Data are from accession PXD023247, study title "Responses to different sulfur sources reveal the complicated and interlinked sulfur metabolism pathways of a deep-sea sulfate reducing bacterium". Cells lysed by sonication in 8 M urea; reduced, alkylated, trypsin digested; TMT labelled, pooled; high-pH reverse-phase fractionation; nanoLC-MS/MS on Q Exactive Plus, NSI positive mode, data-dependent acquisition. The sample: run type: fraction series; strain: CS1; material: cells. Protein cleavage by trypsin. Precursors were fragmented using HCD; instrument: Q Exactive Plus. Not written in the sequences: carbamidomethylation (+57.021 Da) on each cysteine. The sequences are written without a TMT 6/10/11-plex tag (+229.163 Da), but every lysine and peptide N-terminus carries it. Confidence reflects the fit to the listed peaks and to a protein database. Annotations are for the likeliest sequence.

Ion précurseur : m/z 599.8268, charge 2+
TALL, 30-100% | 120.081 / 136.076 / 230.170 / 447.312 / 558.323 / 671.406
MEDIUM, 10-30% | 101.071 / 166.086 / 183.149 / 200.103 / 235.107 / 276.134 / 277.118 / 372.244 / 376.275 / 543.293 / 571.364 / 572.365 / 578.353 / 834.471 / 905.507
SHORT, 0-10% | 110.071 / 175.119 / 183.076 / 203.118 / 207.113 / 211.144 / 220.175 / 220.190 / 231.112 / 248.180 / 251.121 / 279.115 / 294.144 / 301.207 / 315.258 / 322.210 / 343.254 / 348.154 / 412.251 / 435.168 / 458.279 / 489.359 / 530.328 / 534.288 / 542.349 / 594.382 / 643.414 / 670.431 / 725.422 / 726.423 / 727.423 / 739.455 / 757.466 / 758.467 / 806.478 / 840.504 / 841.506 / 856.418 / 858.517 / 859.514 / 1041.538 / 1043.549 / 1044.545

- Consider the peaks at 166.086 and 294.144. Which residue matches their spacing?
  A gap of 128.058 fits glutamine (Q), residue mass 128.059.

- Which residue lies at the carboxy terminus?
  Phenylalanine, F.

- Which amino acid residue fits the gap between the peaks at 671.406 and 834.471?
  Peak-to-peak difference 163.065; matches tyrosine (Y), residue mass 163.063.

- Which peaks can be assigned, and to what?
  101.071 imm. Q | 120.081 imm. F | 136.076 imm. Y | 166.086 y1 | 200.103 internal AQ | 207.113 internal YA-CO | 230.170 intact tag | 235.107 internal YA | 276.134 y2-H2O | 277.118 y2-NH3 | 294.144 y2 | 301.207 b1 | 348.154 y3-NH3 | 372.244 b2 | 530.328 a3 | 558.323 b3 | 643.414 a4 | 671.406 b4 | 806.478 a5 | 834.471 b5 | 905.507 b6

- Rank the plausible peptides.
  1) AAWLYAQF (0.99)